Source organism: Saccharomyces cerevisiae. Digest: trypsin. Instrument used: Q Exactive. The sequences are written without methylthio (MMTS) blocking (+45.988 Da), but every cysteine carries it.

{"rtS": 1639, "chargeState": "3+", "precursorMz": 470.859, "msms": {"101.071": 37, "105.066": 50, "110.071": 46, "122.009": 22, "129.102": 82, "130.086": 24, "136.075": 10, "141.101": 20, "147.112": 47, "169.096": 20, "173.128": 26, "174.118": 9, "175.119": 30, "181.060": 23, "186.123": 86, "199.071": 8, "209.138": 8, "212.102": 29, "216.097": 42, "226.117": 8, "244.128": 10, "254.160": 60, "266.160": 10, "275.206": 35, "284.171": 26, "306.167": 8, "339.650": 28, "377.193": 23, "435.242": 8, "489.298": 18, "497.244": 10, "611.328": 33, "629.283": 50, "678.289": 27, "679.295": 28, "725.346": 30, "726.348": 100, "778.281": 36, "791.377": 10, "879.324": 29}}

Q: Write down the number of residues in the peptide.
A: Its length is 12 residues.

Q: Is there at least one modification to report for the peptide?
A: No, none.

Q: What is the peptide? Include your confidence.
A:
1) SQTSQTCSEEHK [high]

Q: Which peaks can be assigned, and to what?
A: 147.112 y1, 284.171 y2, 629.283 y5, 778.281 y6, 879.324 y7, 216.097 b2, 129.102 y1-H2O, 130.086 y1-NH3, 266.160 y2-H2O, 199.071 b2-NH3, 101.071 imm Q, 110.071 imm H

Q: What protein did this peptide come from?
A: Guanosine-diphosphatase (GDA1, P32621), residues 81 to 92.

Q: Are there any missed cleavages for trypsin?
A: Missed cleavages: none.

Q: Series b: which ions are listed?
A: b2.